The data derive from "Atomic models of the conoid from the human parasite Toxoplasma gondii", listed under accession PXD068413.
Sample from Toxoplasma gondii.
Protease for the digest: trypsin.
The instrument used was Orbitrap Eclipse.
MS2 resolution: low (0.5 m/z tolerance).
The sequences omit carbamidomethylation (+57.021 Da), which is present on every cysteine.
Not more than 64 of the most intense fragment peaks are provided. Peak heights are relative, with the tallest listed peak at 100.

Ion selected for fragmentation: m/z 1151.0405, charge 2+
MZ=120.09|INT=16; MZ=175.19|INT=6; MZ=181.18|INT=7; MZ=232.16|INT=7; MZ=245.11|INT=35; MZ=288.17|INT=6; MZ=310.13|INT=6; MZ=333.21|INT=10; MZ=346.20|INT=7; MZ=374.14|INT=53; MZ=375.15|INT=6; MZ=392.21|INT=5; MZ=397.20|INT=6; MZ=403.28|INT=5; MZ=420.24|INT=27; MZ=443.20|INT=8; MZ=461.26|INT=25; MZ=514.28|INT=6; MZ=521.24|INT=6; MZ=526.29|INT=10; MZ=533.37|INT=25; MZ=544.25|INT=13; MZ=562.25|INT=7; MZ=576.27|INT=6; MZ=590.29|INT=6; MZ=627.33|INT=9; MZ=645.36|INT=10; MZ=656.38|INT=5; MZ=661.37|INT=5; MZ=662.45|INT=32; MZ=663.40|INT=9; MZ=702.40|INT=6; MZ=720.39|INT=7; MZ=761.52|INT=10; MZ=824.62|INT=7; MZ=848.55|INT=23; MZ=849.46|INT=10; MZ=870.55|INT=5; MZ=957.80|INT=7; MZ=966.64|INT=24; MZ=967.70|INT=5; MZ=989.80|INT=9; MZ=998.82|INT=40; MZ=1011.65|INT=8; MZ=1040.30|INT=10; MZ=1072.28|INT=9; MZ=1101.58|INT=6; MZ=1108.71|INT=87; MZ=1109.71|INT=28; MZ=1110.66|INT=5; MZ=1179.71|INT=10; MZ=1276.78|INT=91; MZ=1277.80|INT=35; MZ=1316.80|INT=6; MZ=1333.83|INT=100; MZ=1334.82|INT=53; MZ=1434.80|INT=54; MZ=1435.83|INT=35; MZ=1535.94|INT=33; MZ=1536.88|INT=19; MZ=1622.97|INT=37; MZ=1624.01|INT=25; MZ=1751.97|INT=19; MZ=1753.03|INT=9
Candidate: ASFPM(ox)ESTTGPAPYSVELSTGR [very high, 99%]
Molecular formula: C99H153N25O36S
Calculated monoisotopic mass: 2300.0631 Da
Precursor error: +1.5 ppm
Share of listed intensity explained: 74%
Backbone bonds with an ion: 19 of 21
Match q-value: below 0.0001
Protein match: Rhoptry metalloprotease toxolysin TLN1 (TLN1, S8G9G0)
Location: 1002-1023
Measured neutral mass: 2300.066 Da
Order not fixed by the main ion series: A1-S2, P4-M5
Fragment matches: {"120.09": "imm F", "175.19": "y1", "232.16": "y2", "288.17": "b3-H2O", "333.21": "y3", "420.24": "y4", "533.37": "y5", "590.29": "y11(2+)", "645.36": "y6-NH3", "661.37": "b6-H2O", "662.45": "y6", "663.40": "y6 M+1", "761.52": "y7", "848.55": "y8", "989.80": "y19-H2O(2+)", "998.82": "y19(2+)", "1011.65": "y9", "1072.28": "y20(2+)", "1108.71": "y10", "1109.71": "y10 M+1", "1179.71": "y11", "1276.78": "y12", "1277.80": "y12 M+1", "1316.80": "y13-NH3", "1333.83": "y13", "1334.82": "y13 M+1", "1434.80": "y14", "1435.83": "y14 M+1", "1535.94": "y15", "1536.88": "y15 M+1", "1622.97": "y16", "1624.01": "y16 M+1", "1751.97": "y17", "1753.03": "y17 M+1"}